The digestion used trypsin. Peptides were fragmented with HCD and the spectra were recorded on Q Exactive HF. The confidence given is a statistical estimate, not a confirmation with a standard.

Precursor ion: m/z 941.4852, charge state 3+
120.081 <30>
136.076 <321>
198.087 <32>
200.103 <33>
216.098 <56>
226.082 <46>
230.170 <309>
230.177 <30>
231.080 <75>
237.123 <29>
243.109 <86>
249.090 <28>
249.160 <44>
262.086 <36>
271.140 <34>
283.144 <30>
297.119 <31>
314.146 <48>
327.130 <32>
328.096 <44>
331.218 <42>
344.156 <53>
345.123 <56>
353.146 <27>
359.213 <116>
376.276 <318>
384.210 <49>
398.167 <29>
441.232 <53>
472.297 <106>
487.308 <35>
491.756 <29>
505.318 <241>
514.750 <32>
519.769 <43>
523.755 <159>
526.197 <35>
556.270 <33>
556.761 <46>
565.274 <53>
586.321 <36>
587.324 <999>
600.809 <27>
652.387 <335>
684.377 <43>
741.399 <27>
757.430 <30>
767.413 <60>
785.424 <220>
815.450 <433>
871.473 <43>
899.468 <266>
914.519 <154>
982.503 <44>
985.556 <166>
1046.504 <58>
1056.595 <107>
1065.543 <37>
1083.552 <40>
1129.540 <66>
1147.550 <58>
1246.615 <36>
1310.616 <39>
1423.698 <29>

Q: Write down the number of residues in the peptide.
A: 20 residues.

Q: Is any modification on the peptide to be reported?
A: Modified: yes (a TMT 6/10/11-plex tag on the N-terminus, oxidation on M7 and a TMT 6/10/11-plex tag on K20).

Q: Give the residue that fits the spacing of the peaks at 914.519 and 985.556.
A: Delta = 71.037; match: alanine (A) (residue mass 71.037).

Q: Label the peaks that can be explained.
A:
  376.276 y(1) +K(tmt)
  505.318 y(2) +E
  652.387 y(3) +F
  815.450 y(4) +Y
  914.519 y(5) +V
  985.556 y(6) +A
  1056.595 y(7) +A
  359.213 b(1) +(tmt)-E
  472.297 b(2) +L
  587.324 b(3) +D
  684.377 b(4) +P
  785.424 b(5) +T
  899.468 b(6) +N
  1046.504 b(7) +M(ox)
  1147.550 b(8) +T
  1310.616 b(9) +Y
  1423.698 b(10) +I
  487.308 y(2)-H2O
  767.413 b(5)-H2O
  982.503 b(7)-CH4SO
  1083.552 b(8)-CH4SO
  1129.540 b(8)-H2O
  1246.615 b(9)-CH4SO
  331.218 a(1)
  757.430 a(5)
  871.473 a(6)
  198.087 int. TN-H2O
  200.103 int. QA
  216.098 int. TN
  231.080 int. M(ox)T-H2O
  243.109 int. NQ
  249.090 int. M(ox)T
  262.086 int. NM(ox)
  271.140 int. QAA
  314.146 int. NQA
  344.156 int. TNQ
  526.197 int. NM(ox)TY
  120.081 imm F
  136.076 imm Y
  230.170 whole tag

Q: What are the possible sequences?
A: (tmt)-ELDPTNM(ox)TYITNQAAVYFEK(tmt) (0.99)

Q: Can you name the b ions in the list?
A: b1, b2, b3, b4, b5, b6, b7, b8, b9 and b10.

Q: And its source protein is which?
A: Stress-induced-phosphoprotein 1 (STIP1, P31948), residues 253 to 272.